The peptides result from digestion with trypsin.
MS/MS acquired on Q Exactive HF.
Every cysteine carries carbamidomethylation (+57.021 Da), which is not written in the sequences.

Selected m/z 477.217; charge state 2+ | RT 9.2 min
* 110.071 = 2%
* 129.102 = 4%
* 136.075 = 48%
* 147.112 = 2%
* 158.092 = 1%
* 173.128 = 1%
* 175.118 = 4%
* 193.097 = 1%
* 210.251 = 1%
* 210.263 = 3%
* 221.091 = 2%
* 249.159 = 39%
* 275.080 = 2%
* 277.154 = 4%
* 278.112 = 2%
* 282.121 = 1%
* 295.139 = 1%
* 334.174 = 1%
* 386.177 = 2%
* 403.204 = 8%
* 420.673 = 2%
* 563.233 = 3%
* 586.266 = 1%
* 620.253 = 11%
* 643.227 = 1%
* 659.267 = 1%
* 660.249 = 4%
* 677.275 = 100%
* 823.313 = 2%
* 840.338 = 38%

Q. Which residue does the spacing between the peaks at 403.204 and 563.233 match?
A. The distance between the peaks is 160.029, which fits the residue mass of cysteine (C) with carbamidomethylation, 160.031.

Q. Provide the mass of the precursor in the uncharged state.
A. Multiplying (m/z − 1.00728) by 2 gives a neutral mass of 952.419 Da.

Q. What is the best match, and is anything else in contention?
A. IYGGCGGNR (prob. 99%)

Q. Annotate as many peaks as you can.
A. 677.275 = y7, 136.075 = imm. Y, 249.159 = a2, 840.338 = y8, 620.253 = y6, 403.204 = y4, 660.249 = y7-NH3, 277.154 = b2, 175.118 = y1, 563.233 = y5, 221.091 = int. YG, 823.313 = y8-NH3, 275.080 = int. GGC, 420.673 = y8²⁺, 278.112 = int. YGG, 386.177 = y4-NH3, 334.174 = b3, 158.092 = y1-NH3, 193.097 = int. YG-CO, 282.121 = y5²⁺